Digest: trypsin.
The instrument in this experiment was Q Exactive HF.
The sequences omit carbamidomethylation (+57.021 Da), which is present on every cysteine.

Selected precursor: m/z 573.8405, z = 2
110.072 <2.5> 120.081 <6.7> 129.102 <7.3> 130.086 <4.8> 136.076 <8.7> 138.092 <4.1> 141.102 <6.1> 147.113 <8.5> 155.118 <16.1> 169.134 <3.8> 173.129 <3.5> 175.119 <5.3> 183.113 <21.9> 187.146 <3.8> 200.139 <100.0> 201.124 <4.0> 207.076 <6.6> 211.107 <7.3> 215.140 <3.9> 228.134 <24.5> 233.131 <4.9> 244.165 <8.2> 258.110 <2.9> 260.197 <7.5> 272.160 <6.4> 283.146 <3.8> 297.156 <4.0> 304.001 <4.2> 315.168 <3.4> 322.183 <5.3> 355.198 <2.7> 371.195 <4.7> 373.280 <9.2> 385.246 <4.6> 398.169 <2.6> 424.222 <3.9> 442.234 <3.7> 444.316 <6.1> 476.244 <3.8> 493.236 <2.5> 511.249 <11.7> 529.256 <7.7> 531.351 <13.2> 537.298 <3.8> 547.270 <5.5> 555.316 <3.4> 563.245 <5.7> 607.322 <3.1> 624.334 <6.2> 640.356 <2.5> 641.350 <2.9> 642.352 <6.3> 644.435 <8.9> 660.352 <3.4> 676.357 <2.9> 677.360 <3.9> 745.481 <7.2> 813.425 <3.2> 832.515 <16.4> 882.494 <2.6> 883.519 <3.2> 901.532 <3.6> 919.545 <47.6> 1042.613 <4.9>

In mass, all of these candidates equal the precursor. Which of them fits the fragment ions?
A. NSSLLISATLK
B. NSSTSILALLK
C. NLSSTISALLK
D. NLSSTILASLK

NLSSTISALLK, listed as C. In terms of matched b and y ions, the counts are 3 for A, 4 for B, 11 for C and 9 for D.

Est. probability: 99%
Identified fragments:
  200.139 a(2)
  919.545 y(9)
  228.134 b(2)
  183.113 internal LS-H2O
  832.515 y(8)
  531.351 y(5)
  373.280 y(3)
  644.435 y(6)
  147.113 y(1)
  260.197 y(2)
  129.102 y(1)-H2O
  211.107 b(2)-NH3
  745.481 y(7)
  272.160 internal ISA
  444.316 y(4)
  130.086 y(1)-NH3
  385.246 internal ISAL
  201.124 internal LS
  297.156 b(3)-H2O
  215.140 internal TI
  187.146 internal TI-CO
  901.532 y(9)-H2O
  173.129 internal LS-CO
  315.168 b(3)